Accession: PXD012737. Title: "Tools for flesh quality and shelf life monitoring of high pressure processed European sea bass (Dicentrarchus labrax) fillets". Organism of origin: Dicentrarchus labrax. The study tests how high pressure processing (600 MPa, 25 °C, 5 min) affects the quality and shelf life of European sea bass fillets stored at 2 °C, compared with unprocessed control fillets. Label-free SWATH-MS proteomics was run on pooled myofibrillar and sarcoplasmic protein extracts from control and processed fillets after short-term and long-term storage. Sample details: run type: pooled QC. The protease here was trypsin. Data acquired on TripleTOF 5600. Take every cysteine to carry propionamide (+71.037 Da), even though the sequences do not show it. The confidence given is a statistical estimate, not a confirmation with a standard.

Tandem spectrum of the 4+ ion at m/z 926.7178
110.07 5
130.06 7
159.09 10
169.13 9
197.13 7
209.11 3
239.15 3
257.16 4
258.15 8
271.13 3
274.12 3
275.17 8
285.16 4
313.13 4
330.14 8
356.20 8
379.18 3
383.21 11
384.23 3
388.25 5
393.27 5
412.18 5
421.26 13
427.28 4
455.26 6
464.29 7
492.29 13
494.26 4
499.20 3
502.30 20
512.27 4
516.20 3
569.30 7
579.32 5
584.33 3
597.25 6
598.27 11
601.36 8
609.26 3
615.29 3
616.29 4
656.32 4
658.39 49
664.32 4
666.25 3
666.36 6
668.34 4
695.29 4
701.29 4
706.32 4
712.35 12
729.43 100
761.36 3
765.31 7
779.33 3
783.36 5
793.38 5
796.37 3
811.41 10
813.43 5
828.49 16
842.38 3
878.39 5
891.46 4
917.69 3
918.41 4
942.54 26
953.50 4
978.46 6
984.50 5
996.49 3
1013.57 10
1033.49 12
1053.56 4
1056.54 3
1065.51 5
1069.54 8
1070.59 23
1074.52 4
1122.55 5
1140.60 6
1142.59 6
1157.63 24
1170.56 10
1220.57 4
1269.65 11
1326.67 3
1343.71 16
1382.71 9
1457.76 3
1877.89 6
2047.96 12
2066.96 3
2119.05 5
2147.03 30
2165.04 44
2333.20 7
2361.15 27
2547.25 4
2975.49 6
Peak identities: immonium H (110.07); immonium W (159.09); int VP-28 (169.13); int VP (197.13); y2-18 (257.16); y2 (275.17); int ANV (285.16); int NLQ (356.20); int PVW (383.21); int GVNL (384.23); y3 (388.25); b4 (421.26); int VNLQ (455.26); b5 (492.29); y4 (502.30); b16^3+ (569.30); b6 (579.32); y5-17 (584.33); y5 (601.36); y6 (658.39); b7 (666.36); y7 (729.43); b8 (813.43); y8 (828.49); y9 (942.54); b10 (984.50); y10 (1013.57); b20^2+ (1033.49); y11-17 (1053.56); y11 (1070.59); b21-17^2+ (1074.52); b22-18^2+ (1122.55); y12-17 (1140.60); y12 (1157.63); b11 (1170.56); b12 (1269.65); y13-17 (1326.67); y13 (1343.71); b13 (1382.71); b18 (1877.89); b20-18 (2047.96); y21-17 (2119.05); b21-18 (2147.03); b21 (2165.04); b23 (2361.15); b24 (2547.25); b29 (2975.49)
Call: LGIHASSFNGWVLGEHGDTSVPVWSGANVAGVNLQK
Confidence in the match: 99%
Alternative assignments: n/a
PTMs: none; Backbone bonds with an ion: 25 of 35; Organism: Dicentrarchus labrax; Neutral mass: 3702.842 Da